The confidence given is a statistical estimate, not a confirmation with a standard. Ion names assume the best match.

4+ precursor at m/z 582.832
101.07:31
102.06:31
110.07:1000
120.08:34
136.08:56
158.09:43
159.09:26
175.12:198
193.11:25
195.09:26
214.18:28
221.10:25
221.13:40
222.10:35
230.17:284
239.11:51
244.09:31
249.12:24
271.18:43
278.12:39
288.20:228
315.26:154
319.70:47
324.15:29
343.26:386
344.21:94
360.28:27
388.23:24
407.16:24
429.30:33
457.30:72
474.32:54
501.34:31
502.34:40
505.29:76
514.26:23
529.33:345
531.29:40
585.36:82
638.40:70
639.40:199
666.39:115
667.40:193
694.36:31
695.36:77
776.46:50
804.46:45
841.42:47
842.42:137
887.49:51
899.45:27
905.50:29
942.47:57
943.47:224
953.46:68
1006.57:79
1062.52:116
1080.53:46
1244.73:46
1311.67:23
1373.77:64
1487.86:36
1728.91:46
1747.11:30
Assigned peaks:
- 175.12: y1
- 1244.73: y8
- 1373.77: y9
- 344.21: b1
- 457.30: b2
- 585.36: b3
- 158.09: y1-NH3
- 429.30: a2
- 101.07: Q immonium
- 102.06: E immonium
- 230.17: tag ion
Interpretation: (+229.16)-NLQQELETQNQK(+229.16)LQR
Confidence: 90%
Mods: a TMT 6/10/11-plex tag on the N-terminus and a TMT 6/10/11-plex tag on K12
Formula: C93[13C]8H172N28[15N]2O32
Bonds covered: 6 of 14
Source protein: Kinesin-like protein KIF23 (KIF23, Q02241)
Position in protein: 588-602
Neutral mass: 2327.299 Da

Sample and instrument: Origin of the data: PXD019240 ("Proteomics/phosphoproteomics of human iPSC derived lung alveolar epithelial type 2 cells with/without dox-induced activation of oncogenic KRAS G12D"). The biological material was derived from Homo sapiens. Digestion enzyme: trypsin. Instrument | Q Exactive HF-X. Fragments with a clear isotope pattern were recalculated as singly charged ions.